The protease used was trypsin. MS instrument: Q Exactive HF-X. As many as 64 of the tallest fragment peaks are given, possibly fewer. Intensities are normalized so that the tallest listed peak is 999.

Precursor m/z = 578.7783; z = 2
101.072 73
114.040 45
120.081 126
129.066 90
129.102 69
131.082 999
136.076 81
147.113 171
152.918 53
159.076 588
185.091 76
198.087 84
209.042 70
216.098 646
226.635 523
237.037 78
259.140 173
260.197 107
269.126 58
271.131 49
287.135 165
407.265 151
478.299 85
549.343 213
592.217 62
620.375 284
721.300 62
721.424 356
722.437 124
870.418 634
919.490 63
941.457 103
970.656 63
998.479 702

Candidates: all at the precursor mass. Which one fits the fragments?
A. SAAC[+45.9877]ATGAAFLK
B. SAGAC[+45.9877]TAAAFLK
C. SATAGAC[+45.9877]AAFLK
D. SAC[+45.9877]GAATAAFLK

Choice B, SAGAC[+45.9877]TAAAFLK.

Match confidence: 99%
Assigned peaks:
- 101.07: internal AG-CO
- 120.08: F immonium
- 129.07: internal AG
- 129.10: y_1-H2O+
- 131.08: a_2+
- 147.11: y_1+
- 159.08: b_2+
- 198.09: b_3-H2O+
- 216.10: b_3+
- 259.14: a_4+
- 260.20: y_2+
- 269.13: b_4-H2O+
- 287.14: b_4+
- 407.27: y_3+
- 478.30: y_4+
- 549.34: y_5+
- 620.38: y_6+
- 721.42: y_7+
- 870.42: y_8+
- 941.46: y_9+
- 998.48: y_10+